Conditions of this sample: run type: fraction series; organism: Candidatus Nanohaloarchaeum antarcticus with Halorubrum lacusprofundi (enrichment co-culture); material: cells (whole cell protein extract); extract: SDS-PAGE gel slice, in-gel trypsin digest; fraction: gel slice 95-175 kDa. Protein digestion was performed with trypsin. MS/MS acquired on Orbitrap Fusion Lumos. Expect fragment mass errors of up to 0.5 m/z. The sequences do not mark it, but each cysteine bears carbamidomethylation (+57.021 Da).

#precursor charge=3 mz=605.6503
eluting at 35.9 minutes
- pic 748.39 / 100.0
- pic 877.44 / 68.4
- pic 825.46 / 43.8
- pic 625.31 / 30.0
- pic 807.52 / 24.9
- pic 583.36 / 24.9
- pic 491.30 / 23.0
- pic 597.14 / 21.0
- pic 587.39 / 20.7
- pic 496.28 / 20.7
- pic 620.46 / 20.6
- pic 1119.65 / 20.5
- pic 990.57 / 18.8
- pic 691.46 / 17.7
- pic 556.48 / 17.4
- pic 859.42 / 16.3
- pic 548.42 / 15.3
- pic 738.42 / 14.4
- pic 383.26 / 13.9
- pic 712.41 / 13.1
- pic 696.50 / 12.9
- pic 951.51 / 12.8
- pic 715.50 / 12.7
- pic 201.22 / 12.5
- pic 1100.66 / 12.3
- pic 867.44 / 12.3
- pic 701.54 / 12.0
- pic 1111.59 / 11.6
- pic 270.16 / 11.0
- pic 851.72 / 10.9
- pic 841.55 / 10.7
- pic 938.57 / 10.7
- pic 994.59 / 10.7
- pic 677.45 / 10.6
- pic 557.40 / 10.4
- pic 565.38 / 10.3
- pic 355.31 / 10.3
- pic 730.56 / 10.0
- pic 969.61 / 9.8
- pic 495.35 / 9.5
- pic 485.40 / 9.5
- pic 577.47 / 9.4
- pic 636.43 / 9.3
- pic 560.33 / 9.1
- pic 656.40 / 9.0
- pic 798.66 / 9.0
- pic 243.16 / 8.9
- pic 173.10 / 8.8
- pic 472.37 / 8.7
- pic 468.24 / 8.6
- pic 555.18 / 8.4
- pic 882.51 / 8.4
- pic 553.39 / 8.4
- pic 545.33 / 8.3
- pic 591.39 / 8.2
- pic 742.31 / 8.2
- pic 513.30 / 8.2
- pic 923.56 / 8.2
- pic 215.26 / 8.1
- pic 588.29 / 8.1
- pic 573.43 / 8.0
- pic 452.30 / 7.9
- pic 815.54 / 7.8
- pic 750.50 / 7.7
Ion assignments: 491.30: y5 | 620.46: y6 | 691.46: y7 | 748.39: y8 | 877.44: y9 | 990.57: y10 | 1119.65: y11 | 560.33: y11++ | 851.72: y17++ | 201.22: b2 | 355.31: b4 | 583.36: b6 | 696.50: b7 | 825.46: b8 | 938.57: b9 | 750.50: y15-H2O++ | 452.30: b5-H2O | 565.38: b6-H2O | 807.52: b8-H2O | 173.10: a2
Suggested sequence: LSPGDIIEIEGAETTAAK
How sure: 99%
Mods: none
Bond coverage: 11 of 17
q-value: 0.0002
Observed mass: 1813.929 Da
Stretches of unproven order: P3-G4, D5-I6, T14-K18